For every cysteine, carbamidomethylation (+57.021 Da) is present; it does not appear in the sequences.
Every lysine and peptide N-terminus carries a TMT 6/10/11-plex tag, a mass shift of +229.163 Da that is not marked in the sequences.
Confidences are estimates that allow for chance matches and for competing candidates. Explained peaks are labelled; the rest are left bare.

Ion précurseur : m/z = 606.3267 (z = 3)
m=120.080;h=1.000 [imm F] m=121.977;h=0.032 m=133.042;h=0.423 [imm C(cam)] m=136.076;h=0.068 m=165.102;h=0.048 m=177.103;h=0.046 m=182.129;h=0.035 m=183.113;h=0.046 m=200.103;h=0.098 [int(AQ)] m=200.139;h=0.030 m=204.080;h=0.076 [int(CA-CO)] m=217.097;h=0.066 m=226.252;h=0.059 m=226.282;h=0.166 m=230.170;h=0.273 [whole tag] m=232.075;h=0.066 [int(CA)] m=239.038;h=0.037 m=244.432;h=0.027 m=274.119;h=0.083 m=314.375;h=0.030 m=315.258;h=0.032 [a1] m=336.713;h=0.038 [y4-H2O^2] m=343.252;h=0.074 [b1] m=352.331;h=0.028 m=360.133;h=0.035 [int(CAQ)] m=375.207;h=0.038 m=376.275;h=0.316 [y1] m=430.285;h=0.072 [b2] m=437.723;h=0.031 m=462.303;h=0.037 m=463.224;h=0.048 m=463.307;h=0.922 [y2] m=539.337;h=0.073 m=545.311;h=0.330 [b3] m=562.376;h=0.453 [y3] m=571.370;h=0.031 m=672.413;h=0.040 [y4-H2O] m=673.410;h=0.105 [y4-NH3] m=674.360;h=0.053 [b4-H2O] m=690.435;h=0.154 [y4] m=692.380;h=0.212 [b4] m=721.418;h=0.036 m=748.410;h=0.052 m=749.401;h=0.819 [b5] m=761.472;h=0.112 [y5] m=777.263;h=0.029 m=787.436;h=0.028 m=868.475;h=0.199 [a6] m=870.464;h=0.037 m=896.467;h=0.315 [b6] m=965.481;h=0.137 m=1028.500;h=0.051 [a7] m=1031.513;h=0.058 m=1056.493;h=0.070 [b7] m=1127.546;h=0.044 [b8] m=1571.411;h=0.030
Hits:
- LSDFGFCAQVSK | secure
Formula: C76[13C]8H131N17[15N]2O23S
Calculated monoisotopic mass: 1815.9595 Da
Bonds covered: 11 of 11
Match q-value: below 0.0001
Measured neutral mass: 1815.958 Da

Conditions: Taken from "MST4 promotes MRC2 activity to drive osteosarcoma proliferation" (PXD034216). Biological source: Homo sapiens. The peptides result from digestion with trypsin. The measurements used Orbitrap Fusion as the mass spectrometer and HCD for fragmentation.